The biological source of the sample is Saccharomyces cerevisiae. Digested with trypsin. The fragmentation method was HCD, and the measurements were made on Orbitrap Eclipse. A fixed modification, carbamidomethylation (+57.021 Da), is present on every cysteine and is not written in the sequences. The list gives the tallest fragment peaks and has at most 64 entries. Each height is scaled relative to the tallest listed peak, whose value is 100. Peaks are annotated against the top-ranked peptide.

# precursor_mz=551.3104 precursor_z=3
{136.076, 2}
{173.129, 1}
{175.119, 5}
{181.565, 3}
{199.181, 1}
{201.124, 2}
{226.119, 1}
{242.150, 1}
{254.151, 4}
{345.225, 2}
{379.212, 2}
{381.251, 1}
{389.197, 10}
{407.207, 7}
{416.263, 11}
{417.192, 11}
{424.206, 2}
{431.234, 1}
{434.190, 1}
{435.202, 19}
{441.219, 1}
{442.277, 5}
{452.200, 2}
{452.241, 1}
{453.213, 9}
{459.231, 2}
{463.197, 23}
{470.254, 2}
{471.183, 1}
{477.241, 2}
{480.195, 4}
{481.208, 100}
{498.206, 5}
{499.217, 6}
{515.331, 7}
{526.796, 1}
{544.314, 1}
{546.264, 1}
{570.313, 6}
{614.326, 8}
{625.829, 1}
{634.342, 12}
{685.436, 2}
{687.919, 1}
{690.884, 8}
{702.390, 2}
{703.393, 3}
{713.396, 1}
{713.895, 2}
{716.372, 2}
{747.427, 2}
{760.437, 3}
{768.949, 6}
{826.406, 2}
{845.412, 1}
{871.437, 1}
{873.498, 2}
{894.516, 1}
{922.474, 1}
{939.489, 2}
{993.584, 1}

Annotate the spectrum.
175.119 y1+, 345.225 y2+, 442.277 y3+, 470.254 y7++, 526.796 y8++, 570.313 y9++, 634.342 y10++, 690.884 y11++, 747.427 y12++, 625.829 y10-NH3++, 254.151 b3-H2O+

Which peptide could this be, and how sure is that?
ASLLQSIPERDPK[+42.0106]R
P(correct): 99%
Alternative assignments: nothing close

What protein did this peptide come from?
Uncharacterized protein YMR124W (YMR124W, P39523), residues 648 to 661.

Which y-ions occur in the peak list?
y1, y2, y3, y7, y8, y9, y10, y11 and y12.

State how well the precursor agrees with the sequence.
By calculation the m/z is 551.3090, which means an error of +2.4 ppm.

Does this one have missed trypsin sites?
1 left uncut: after R10.